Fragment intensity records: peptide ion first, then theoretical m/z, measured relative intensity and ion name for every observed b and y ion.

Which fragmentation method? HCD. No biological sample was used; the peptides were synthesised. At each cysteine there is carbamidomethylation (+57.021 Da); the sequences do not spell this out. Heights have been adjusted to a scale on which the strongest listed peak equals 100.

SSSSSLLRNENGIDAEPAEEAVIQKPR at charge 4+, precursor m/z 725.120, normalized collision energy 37
175.07 41 b2
175.12 20 y1
262.10 7 b3
272.17 49 y2
321.21 6 y5 2+
370.74 3 y6 2+
400.27 29 y3
406.26 3 y7 2+
413.23 4 y11 3+
470.78 4 y8 2+
528.33 55 y4
535.30 8 y9 2+
549.25 4 b6
570.82 11 y10 2+
616.80 3 b12 2+
619.35 100 y11 2+
641.41 87 y5
662.34 3 b7
683.87 5 y12 2+
719.39 6 y13 2+
740.48 61 y6
776.90 9 y14 2+
811.51 67 y7
818.44 9 b8
940.56 62 y8
983.50 7 y18 2+
1040.52 4 y19 2+
1061.52 8 b10
1069.60 42 y9
1140.64 33 y10
1175.57 5 b11
1232.59 19 b12
1237.69 99 y11
1313.65 6 b25 2+
1366.73 4 y12
1460.70 3 b14
1552.80 3 y14

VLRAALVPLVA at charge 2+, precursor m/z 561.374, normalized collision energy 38
189.12 26 y2
213.16 3 b2
256.17 2 b5 2+
312.71 2 b6 2+
362.25 5 b7 2+
369.26 3 b3
399.26 11 y4
410.77 10 b8 2+
511.34 5 b5
624.42 34 b6
723.49 100 b7
820.54 3 b8
933.62 45 b9

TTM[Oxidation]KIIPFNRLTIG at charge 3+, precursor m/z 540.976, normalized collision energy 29
189.12 20 y2
203.10 12 b2
296.16 5 b5 2+
350.14 3 b3
352.70 7 b6 2+
401.23 4 b7 2+
459.26 39 y8 2+
478.23 14 b4
515.81 3 y9 2+
559.36 4 y5
591.32 55 b5
609.84 4 b10 2+
666.38 9 b11 2+
673.40 31 y6
704.40 31 b6
709.91 9 y12 2+
716.90 39 b12 2+
760.44 5 y13 2+
773.44 3 b13 2+
820.47 23 y7
917.52 100 y8
1030.60 5 y9

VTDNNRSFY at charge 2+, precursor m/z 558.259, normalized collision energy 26
182.08 21 y1
201.12 25 b2
316.15 2 b3
329.15 5 y2
394.19 4 b7 2+
467.72 4 b8 2+
508.73 10 y8 2+
572.28 4 y4
686.33 8 y5
700.34 4 b6
787.37 12 b7
800.37 24 y6
915.40 100 y7
934.44 20 b8
1016.44 63 y8

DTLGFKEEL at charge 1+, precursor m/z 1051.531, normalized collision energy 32
217.08 10 b2
330.17 10 b3
387.19 100 b4
518.28 67 y4
534.26 24 b5
665.35 18 y5
722.37 27 y6
791.39 67 b7
835.46 7 y7
920.44 43 b8

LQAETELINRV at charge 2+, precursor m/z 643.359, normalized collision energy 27
242.15 49 b2
274.19 2 y2
313.19 12 b3
388.23 12 y3
442.23 5 b4
501.31 13 y4
543.28 1 b5
584.82 2 b10 2+
586.82 4 y10 2+
614.40 14 y5
672.32 2 b6
743.44 13 y6
785.40 2 b7
844.49 30 y7
973.53 24 y8
1044.57 100 y9
1172.63 2 y10

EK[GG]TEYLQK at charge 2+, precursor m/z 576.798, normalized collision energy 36
147.11 54 y1
275.17 40 y2
372.19 10 b2
388.26 31 y3
473.24 5 b3
551.32 46 y4
680.36 30 y5
781.41 100 y6

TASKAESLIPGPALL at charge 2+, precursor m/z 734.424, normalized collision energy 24
245.19 4 y2
413.28 4 y4
459.26 1 b5
470.30 2 y5
567.35 100 y6
588.30 4 b6
612.34 7 b13 2+
668.88 5 b14 2+
675.33 1 b7
680.43 10 y7
788.41 10 b8
901.50 64 b9
1055.57 3 b11
1223.66 3 b13

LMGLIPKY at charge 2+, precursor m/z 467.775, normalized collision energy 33
182.08 12 y1
245.13 10 b2
302.15 17 b3
310.18 16 y2
407.23 100 y3
411.23 2 y7 2+
415.24 3 b4
520.31 9 y4
690.42 23 y6
821.46 9 y7

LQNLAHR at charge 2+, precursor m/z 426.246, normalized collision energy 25
175.12 16 y1
242.15 35 b2
312.18 7 y2
356.19 6 b3
369.70 14 y6 2+
383.21 13 y3
496.30 7 y4
610.34 100 y5
738.40 14 y6

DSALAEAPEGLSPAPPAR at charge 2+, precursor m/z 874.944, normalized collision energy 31
175.12 3 y1
203.07 2 b2
274.10 23 b3
387.19 12 b4
440.26 18 y4
458.22 9 b5
546.30 6 y11 2+
581.81 2 y12 2+
587.27 9 b6
608.35 16 y6
658.30 4 b7
695.38 17 y7
808.47 2 y8
865.49 12 y9
994.53 3 y10
1091.58 100 y11
1162.62 30 y12
1291.66 22 y13
1362.70 17 y14
1475.79 1 y15

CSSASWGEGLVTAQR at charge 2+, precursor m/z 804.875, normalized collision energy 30
175.12 11 y1
248.07 18 b2
303.18 3 y2
335.10 27 b3
374.21 10 y3
406.14 11 b4
475.26 27 y4
493.17 4 b5
574.33 17 y5
687.41 3 y6
744.44 37 y7
873.48 19 y8
930.50 100 y9
1035.42 3 b10
1116.58 61 y10
1203.61 61 y11
1274.65 19 y12
1361.68 13 y13

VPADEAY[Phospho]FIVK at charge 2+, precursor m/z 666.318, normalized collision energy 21
147.11 6 y1
197.13 8 b2
246.18 3 y2
268.17 4 b3
383.19 6 b4
506.33 1 y4
512.24 4 b5
568.26 3 y9 2+
583.27 2 b6
616.78 100 y10 2+
749.36 4 y5
820.40 5 y6
949.44 2 y7
973.37 1 b8
1064.47 6 y8
1086.45 5 b9
1135.51 10 y9
1185.52 5 b10
1232.56 2 y10

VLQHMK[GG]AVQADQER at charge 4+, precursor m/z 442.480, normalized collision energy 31
175.12 26 y1
213.16 22 b2
216.61 2 y3 2+
239.64 1 b4 2+
274.13 3 y4 2+
304.16 33 y2
305.16 4 b5 2+
308.17 2 b7 3+
309.65 3 y5 2+
341.19 2 b8 3+
426.23 5 b6 2+
432.22 100 y3
461.75 25 b7 2+
478.28 5 b4
511.28 10 b8 2+
547.25 77 y4
575.31 3 b9 2+
609.32 7 b5
610.83 2 b10 2+
618.28 89 y5
645.32 2 y10 2+
713.85 5 y11 2+
746.34 24 y6
845.41 6 y7
851.46 7 b6
916.45 3 y8
922.49 16 b7
1021.56 3 b8